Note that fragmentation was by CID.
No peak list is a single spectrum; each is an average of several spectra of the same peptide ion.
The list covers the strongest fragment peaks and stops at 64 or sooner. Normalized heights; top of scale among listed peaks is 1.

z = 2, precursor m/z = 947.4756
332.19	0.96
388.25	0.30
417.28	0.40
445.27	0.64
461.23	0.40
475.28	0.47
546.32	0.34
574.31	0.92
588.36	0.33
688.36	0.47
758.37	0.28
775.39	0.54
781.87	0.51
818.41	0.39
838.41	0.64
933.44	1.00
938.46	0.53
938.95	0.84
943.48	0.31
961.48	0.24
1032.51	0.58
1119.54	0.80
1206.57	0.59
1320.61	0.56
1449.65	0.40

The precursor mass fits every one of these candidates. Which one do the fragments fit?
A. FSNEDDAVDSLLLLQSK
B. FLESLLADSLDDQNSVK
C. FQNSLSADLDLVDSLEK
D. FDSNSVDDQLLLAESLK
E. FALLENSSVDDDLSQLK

Candidate E, FALLENSSVDDDLSQLK.

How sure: almost certain
Peaks accounted for:
- 332.19: b3
- 388.25: y3
- 417.28: a4
- 445.27: b4
- 475.28: y4
- 546.32: a5
- 574.31: b5
- 588.36: y5
- 688.36: b6
- 758.37: b7-17
- 775.39: b7
- 781.87: y14(2+)
- 818.41: y7
- 838.41: y15(2+)
- 933.44: y8
- 938.46: precursor-18(2+)
- 938.95: precursor-17(2+)
- 943.48: b9-18
- 961.48: b9
- 1032.51: y9
- 1119.54: y10
- 1206.57: y11
- 1320.61: y12
- 1449.65: y13